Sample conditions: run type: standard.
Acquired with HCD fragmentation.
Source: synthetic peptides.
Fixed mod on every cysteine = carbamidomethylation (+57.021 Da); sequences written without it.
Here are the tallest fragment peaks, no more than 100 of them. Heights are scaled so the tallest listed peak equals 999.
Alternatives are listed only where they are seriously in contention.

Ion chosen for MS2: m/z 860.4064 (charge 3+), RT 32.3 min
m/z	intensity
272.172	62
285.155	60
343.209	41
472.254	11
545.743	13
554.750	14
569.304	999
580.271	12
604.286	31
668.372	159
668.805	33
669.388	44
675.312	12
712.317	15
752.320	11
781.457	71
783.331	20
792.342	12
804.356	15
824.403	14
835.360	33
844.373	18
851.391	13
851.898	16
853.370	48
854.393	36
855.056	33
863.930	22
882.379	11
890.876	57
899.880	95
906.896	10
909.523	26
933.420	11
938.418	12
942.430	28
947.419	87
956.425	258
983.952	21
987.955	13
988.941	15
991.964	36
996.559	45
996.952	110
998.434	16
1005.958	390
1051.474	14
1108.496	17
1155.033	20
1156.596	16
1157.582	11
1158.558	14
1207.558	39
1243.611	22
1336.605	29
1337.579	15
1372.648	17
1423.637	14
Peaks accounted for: 272.172 [y2 +PR], 343.209 [y3 +A], 472.254 [y4 +E], 569.304 [y5 +P], 285.155 [y5++], 668.372 [y6 +V], 781.457 [y7 +L], 909.523 [y8 +Q], 996.559 [y9 +S], 1156.596 [y10 +C], 1243.611 [y11 +S], 1372.648 [y12 +E], 863.930 [y16++], 580.271 [b5], 752.320 [b7 +GD], 853.370 [b8 +T], 1051.474 [b10 +PT], 1108.496 [b11 +G], 554.750 [b11++], 1207.558 [b12 +V], 604.286 [b12++], 1336.605 [b13 +E], 668.805 [b13++], 1423.637 [b14 +S], 712.317 [b14++], 792.342 [b15++ +C], 899.880 [b17++ +SQ], 956.425 [b18++ +L], 1005.958 [b19++ +V], 991.964 [y19-NH3++], 835.360 [b8-H2O], 545.743 [b11-H2O++], 783.331 [b15-H2O++], 890.876 [b17-H2O++], 947.419 [b18-H2O++], 996.952 [b19-H2O++], 854.393 [precursor-H2O+++]
Candidate: EIHEAGDTPTGVESCSQLVPEAPR
Confidence: 99%
Mods: only the fixed ones
Elemental formula: C107H171N31O41S
Calculated mass: 2578.1969 Da
Error: +0.2 ppm
Bond coverage: 16 of 23
Order not fixed by the main ion series: E1-A5, G6-D7, P9-T10, P23-R24